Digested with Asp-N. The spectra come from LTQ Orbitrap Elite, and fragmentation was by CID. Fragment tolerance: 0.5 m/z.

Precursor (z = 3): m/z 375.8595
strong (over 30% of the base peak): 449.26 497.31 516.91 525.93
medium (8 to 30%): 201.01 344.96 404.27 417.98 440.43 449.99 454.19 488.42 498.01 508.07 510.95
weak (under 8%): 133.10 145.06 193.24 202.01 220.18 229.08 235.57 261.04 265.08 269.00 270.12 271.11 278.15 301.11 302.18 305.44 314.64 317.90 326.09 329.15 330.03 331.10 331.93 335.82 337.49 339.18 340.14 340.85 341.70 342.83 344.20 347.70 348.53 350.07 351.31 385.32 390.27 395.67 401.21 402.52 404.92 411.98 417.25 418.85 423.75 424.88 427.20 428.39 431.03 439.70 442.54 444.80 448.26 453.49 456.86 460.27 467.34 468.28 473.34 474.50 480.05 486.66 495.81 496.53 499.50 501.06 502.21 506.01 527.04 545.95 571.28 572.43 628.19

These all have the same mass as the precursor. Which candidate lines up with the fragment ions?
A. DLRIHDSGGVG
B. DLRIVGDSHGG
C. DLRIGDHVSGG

(C)
Matched b and y fragment ions: 11 for A, 14 for B and 17 for C.

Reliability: 0.99
Annotation: 133.10 = y(2), 571.28 = y(6), 628.19 = y(7), 314.64 = y(7)^2+, 449.26 = y(9)^2+, 229.08 = b(2), 385.32 = b(3), 278.15 = b(5)^2+, 404.27 = b(7)^2+, 454.19 = b(8)^2+, 497.31 = b(9)^2+, 525.93 = b(10)^2+, 440.43 = y(9)-18^2+, 488.42 = b(9)-18^2+, 516.91 = b(10)-18^2+, 201.01 = a(2), 572.43 = y(6) 13C